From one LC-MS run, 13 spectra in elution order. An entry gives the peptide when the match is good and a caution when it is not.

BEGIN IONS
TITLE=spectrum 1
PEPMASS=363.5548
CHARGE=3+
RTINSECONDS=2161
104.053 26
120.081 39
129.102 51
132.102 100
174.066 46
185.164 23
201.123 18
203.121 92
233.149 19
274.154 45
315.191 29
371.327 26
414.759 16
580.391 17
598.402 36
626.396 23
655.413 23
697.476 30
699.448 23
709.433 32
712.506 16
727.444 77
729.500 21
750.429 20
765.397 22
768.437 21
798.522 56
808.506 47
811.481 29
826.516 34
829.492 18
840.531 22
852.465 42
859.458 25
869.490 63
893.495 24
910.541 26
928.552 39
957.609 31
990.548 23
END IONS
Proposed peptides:
- MVEKRVLTL: 0.85
Mods: none
Bonds covered: 4 of 8
Protein: Protein kinase C delta type (PRKCD, Q05655)
Taxon: Homo sapiens
Precursor neutral mass: 1087.643 Da
Residues whose order the peaks leave open: V2-E3, K4-L7
Annotation:
- 132.102: y1 +L
- 233.149: y2 +T
- 729.500: y6
- 957.609: y8 +VE
- 840.531: y7-18
- 203.121: a2
- 104.053: imm(M)

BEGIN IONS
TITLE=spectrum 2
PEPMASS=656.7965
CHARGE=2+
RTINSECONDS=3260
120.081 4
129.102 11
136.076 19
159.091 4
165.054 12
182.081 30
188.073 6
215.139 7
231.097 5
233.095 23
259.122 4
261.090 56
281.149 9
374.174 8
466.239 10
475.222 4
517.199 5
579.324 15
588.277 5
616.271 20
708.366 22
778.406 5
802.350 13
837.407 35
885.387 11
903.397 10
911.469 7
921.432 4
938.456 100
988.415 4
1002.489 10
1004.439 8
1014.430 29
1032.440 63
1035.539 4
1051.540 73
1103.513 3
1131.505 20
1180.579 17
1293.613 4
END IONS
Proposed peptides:
- YTDHVWTEVY: 0.99
Mods: none
Bonds covered: 6 of 9
Protein: Peptide-N(4)-(N-acetyl-beta-glucosaminyl)asparagine amidase (NGLY1, Q96IV0)
Taxon: Homo sapiens
Precursor neutral mass: 1311.578 Da
Residues whose order the peaks leave open: Y1-H4
Annotation:
- 182.081: y1 +Y
- 281.149: y2 +V
- 517.199: b4
- 616.271: b5 +V
- 802.350: b6 +W
- 903.397: b7 +T
- 1032.440: b8 +E
- 1131.505: b9 +V
- 885.387: b7-18
- 1014.430: b8-18
- 588.277: a5
- 1004.439: a8
- 1103.513: a9
- 136.076: imm(Y)
- 159.091: imm(W)
Probably co-isolated: MEITEELRQY (2+, m/z 656.32): b2 261.090, b3 374.174, y3 466.239, b4 475.222, y4 579.324, y5 708.366, y6 837.407, y7 938.456, b8 1002.489, y8 1051.540, y9 1180.579

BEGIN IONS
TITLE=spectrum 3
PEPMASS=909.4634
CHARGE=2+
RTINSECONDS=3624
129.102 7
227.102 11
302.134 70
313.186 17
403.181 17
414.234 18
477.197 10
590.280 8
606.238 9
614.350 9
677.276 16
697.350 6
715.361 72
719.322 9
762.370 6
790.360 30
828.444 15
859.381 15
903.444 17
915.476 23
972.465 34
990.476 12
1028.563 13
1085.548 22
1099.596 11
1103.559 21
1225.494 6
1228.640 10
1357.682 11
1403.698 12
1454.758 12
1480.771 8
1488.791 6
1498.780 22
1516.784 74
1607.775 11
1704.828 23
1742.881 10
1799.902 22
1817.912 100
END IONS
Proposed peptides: unknown
Precursor neutral mass: 1816.912 Da

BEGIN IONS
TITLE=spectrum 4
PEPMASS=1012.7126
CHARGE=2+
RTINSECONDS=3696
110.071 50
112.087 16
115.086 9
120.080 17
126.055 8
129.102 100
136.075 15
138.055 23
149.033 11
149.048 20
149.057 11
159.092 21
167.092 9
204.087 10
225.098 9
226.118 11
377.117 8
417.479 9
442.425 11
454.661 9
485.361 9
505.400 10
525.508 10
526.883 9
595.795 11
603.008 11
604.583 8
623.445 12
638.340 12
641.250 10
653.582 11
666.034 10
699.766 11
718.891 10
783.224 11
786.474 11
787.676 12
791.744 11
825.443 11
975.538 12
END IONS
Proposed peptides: no reliable match
Precursor neutral mass: 2023.411 Da

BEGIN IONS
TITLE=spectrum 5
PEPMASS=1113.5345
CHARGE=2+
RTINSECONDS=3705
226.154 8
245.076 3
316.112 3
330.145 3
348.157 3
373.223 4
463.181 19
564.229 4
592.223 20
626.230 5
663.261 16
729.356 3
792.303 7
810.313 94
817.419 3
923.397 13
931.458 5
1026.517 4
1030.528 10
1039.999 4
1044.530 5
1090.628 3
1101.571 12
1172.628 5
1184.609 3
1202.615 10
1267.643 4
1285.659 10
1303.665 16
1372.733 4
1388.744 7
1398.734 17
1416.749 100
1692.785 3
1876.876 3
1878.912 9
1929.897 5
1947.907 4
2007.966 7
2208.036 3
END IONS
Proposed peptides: not identified
Precursor neutral mass: 2225.054 Da

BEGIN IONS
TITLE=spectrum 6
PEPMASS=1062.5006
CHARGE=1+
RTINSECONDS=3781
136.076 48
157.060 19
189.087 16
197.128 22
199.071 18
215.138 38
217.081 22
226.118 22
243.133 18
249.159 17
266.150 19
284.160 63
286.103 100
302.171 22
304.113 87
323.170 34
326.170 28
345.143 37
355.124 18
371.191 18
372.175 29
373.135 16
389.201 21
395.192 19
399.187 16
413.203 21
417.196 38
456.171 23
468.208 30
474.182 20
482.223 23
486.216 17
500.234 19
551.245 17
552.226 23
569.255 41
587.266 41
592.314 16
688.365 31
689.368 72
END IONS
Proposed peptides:
- SSEITSLYY: 0.90
Mods: none
Bonds covered: 3 of 8
Precursor neutral mass: 1061.493 Da
Residues whose order the peaks leave open: S1-E3, T5-L7
Annotation:
- 345.143: y2 +YY
- 304.113: b3 +SSE
- 417.196: b4 +I
- 399.187: b4-18
- 500.234: b5-18
- 587.266: b6-18
- 389.201: a4
- 284.160: internal ITS-18
- 302.171: internal ITS
- 136.076: imm(Y)

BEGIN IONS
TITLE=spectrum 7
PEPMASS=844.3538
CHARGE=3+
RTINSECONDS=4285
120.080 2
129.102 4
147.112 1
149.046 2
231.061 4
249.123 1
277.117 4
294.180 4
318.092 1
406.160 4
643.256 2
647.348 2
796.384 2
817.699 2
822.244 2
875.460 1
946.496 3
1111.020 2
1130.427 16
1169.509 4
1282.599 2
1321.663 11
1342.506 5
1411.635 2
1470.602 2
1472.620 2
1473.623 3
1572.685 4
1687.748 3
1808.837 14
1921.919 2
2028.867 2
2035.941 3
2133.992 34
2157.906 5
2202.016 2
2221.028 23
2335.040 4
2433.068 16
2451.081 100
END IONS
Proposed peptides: no reliable match
Precursor neutral mass: 2530.040 Da

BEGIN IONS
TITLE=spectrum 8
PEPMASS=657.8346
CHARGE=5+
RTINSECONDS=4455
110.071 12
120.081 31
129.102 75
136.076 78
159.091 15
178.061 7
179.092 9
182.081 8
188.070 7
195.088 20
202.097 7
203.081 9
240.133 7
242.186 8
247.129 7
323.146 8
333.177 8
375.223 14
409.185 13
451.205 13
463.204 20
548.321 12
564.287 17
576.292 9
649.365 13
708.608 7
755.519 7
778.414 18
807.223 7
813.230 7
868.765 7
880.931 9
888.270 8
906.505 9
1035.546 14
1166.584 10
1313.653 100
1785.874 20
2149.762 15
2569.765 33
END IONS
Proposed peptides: unidentified
Precursor neutral mass: 3284.137 Da

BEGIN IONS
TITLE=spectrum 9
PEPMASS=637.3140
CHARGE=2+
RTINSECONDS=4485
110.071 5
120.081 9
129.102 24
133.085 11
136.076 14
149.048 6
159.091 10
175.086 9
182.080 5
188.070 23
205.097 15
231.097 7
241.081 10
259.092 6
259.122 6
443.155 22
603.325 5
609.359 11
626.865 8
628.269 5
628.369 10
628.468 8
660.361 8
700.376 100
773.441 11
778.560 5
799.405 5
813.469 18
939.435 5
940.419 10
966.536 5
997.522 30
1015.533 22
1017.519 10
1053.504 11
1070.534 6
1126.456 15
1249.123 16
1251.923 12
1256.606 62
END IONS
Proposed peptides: unidentified
Precursor neutral mass: 1272.613 Da

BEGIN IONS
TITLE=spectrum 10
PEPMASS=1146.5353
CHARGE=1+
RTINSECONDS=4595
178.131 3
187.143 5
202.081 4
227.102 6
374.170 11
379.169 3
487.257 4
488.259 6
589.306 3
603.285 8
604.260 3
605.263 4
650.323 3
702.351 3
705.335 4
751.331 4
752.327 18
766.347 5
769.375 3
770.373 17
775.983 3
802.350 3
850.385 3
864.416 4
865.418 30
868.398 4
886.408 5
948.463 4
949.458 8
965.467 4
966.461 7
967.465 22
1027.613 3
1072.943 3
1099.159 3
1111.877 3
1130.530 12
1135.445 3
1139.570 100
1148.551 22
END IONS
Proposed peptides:
- NSEKYEITY: 0.85
Mods: none
Bonds covered: 4 of 8
Protein: Titin (TTN, Q8WZ42)
Taxon: Homo sapiens
Precursor neutral mass: 1145.528 Da
Residues whose order the peaks leave open: N1-S2, E3-E6
Annotation:
- 202.081: b2 +NS
- 751.331: b6
- 864.416: b7 +I
- 965.467: b8 +T
- 605.263: b5-17

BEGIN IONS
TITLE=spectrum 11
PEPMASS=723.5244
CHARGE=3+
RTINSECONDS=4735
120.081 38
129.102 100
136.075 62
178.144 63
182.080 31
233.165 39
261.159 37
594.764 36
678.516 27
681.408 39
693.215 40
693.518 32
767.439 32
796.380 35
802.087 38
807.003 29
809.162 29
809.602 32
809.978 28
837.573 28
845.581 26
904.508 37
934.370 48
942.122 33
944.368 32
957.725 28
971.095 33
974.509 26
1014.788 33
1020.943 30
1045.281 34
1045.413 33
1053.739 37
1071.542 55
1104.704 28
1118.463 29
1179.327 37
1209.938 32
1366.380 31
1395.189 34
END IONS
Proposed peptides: none found
Precursor neutral mass: 2167.551 Da

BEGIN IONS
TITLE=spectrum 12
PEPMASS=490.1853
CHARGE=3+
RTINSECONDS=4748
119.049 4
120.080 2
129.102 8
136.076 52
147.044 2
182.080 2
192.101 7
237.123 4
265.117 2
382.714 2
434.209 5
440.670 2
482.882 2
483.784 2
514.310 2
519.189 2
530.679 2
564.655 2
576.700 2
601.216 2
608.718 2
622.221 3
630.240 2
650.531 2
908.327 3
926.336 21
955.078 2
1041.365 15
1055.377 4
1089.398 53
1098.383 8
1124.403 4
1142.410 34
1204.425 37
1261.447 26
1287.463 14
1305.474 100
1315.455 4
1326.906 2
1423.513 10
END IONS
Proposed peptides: unassigned
Precursor neutral mass: 1467.534 Da

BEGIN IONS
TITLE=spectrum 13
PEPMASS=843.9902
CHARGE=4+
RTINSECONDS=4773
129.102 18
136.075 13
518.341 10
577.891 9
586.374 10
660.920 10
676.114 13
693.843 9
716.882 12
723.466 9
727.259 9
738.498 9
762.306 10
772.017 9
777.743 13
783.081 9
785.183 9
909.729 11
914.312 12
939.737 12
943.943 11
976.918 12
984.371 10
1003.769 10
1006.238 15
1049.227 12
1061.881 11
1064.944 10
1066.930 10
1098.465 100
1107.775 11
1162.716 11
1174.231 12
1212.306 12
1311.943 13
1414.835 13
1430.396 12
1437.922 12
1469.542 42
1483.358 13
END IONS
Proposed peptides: unknown
Precursor neutral mass: 3371.932 Da

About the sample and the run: The sample originates from Homo sapiens. The sample: strain: C8166; material: T cell line cells; treatment: uninfected; extract: HLA class I-bound peptides (W6/32 immunoprecipitation). Proteolytic digestion was not part of the sample preparation. Run on Orbitrap Fusion Lumos.